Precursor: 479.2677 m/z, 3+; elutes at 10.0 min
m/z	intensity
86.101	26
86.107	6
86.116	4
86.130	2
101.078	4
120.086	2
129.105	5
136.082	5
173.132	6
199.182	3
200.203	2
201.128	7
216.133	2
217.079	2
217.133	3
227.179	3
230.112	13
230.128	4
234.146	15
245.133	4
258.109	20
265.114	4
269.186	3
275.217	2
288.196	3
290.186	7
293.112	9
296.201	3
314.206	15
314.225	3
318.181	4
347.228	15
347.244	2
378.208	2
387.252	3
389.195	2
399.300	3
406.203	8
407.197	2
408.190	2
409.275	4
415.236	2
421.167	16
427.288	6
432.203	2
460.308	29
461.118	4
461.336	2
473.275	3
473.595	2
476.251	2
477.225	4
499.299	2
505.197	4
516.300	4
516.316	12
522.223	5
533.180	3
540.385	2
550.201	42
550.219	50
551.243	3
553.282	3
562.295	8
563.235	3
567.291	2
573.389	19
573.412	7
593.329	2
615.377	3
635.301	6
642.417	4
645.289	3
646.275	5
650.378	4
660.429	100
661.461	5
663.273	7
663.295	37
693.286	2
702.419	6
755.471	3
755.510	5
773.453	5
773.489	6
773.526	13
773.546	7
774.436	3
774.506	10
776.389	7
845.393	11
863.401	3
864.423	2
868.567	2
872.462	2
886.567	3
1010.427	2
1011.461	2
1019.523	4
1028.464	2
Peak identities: {"234.146": "y2", "347.228": "y3", "460.308": "y4", "573.389": "y5", "660.429": "y6", "773.526": "y7", "258.109": "b2", "421.167": "b3", "550.219": "b4", "663.295": "b5", "776.389": "b6", "863.401": "b7", "216.133": "y2-H2O", "642.417": "y6-H2O", "755.510": "y7-H2O", "645.289": "b5-H2O", "845.393": "b7-H2O", "230.112": "a2", "522.223": "a4", "635.301": "a5", "473.275": "p-H2O(3+)", "473.595": "p-NH3(3+)", "293.112": "internal EY", "314.206": "internal ILS", "427.288": "internal ILSL"}
Ranked matches:
1) [+57.0215]-AEYEILSLLISK | more likely than not
Precursor neutral mass: 1434.781 Da

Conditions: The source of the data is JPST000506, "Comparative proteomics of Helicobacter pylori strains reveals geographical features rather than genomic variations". Proteins were subjected to digestion with trypsin.